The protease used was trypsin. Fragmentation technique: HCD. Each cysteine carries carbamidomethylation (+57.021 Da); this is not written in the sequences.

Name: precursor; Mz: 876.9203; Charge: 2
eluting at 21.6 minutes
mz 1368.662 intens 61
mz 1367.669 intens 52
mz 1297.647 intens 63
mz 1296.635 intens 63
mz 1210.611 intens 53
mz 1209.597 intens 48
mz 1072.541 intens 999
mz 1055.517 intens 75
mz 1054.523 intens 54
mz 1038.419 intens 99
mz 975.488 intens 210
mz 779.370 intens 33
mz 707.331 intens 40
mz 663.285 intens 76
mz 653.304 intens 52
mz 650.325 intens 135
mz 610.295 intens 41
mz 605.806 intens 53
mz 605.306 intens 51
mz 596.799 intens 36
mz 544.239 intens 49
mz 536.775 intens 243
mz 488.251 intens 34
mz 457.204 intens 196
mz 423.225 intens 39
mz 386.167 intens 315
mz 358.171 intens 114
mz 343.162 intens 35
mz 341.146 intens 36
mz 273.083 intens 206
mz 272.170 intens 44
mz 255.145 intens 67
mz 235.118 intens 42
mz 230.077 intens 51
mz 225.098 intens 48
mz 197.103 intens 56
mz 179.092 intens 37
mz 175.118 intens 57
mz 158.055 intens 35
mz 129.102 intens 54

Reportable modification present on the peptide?
Yes, the peptide carries carbamylation on the N-terminus.

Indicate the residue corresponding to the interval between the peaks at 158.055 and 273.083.
Observed difference: 115.028. Matching residue: aspartate (D). Residue mass: 115.027.

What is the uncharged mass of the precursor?
Subtract 1.00728 from the m/z and multiply the result by 2: 1751.826 Da.

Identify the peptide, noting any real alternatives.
{"[Carbamyl]-NDIASHPPVEGSYAPR": "confident"}

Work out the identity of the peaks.
m/z 1072.54: y10
m/z 386.17: b3
m/z 536.78: y10²⁺
m/z 975.49: y9
m/z 273.08: b2
m/z 457.20: b4
m/z 650.33: y6
m/z 358.17: a3
m/z 663.29: b6-H2O
m/z 1055.52: y10-NH3
m/z 255.15: y2-NH3
m/z 1297.65: y12+i
m/z 1296.64: y12
m/z 1368.66: y13+i
m/z 175.12: y1
m/z 197.10: internal SH-CO
m/z 1054.52: y10-H2O
m/z 605.81: y11²⁺+i
m/z 1210.61: y11+i
m/z 1367.67: y13
m/z 605.31: y11²⁺
m/z 544.24: b5
m/z 225.10: internal SH
m/z 1209.60: y11
m/z 272.17: y2
m/z 235.12: internal HP
m/z 423.23: internal PPVE
m/z 596.80: y11-NH3²⁺
m/z 158.06: b1
m/z 488.25: y9²⁺
m/z 779.37: y7

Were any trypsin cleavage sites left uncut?
It has none.

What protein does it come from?
Staphylococcal nuclease domain-containing protein 1 (SND1, Q7KZF4), residues 716 to 731.